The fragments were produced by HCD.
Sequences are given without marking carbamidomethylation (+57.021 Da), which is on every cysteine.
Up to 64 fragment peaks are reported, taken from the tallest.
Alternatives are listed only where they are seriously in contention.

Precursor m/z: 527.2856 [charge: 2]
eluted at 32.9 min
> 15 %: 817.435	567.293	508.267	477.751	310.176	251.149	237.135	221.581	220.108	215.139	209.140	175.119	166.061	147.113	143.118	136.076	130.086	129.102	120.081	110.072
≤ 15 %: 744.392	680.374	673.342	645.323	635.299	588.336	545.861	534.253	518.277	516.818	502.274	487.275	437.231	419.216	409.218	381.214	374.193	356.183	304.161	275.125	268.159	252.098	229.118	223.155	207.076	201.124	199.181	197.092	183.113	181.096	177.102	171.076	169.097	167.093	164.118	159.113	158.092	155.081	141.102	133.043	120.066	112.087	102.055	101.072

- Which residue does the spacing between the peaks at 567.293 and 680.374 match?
  Delta = 113.081; match: leucine or isoleucine (L/I) (residue mass 113.084).

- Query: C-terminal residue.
  K, lysine.

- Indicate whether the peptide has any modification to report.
  Negative.

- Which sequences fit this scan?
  {"VHHLWAYK": "almost certain"}

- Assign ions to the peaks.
  110.072 H immonium, 129.102 y1-H2O, 130.086 y1-NH3, 136.076 Y immonium, 147.113 y1, 209.140 a2, 223.155 internal HL-CO, 237.135 b2, 251.149 internal HL, 275.125 internal HH, 310.176 y2, 356.183 b3-H2O, 374.193 b3, 381.214 y3, 409.218 y6(2+), 437.231 internal HLW, 477.751 y7(2+), 487.275 b4, 508.267 internal HLWA, 518.277 parent-H2O(2+), 567.293 y4, 680.374 y5, 744.392 b6, 817.435 y6

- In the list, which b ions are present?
  b2, b3, b4 and b6.

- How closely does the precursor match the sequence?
  By calculation the m/z is 527.2851, which means an error of +1.0 ppm.

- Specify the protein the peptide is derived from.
  Protein NipSnap homolog 1 (NIPSNAP1, Q9BPW8), residues 231 to 238.

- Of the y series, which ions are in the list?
  y1, y2, y3, y4, y5, y6 and y7.